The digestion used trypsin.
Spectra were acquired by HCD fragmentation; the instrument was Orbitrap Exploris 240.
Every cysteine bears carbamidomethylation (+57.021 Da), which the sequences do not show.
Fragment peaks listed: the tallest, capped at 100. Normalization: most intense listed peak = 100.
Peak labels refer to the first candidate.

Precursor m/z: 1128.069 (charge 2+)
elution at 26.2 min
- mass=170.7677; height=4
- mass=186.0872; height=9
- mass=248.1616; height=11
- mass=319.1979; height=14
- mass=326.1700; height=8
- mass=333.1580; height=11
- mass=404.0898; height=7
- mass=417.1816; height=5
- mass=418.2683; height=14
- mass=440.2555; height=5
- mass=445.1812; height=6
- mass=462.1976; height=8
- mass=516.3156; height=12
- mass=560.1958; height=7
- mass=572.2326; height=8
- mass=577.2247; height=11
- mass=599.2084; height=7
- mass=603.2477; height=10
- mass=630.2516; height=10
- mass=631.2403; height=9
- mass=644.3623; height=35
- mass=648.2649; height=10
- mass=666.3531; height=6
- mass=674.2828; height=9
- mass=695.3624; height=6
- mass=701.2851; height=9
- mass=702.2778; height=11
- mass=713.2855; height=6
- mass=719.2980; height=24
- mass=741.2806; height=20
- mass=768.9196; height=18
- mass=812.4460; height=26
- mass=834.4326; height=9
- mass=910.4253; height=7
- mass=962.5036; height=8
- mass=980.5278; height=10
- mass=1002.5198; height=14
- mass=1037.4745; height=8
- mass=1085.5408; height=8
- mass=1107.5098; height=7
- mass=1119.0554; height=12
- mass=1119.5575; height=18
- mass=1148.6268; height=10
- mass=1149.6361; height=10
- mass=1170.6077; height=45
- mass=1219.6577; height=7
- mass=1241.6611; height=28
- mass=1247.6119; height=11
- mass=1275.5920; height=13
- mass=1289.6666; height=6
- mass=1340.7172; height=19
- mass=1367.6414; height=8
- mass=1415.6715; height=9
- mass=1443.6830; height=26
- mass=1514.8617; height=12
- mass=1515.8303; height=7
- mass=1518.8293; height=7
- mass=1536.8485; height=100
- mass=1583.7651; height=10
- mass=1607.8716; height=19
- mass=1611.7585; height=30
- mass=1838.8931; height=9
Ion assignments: -
Proposed sequence: unknown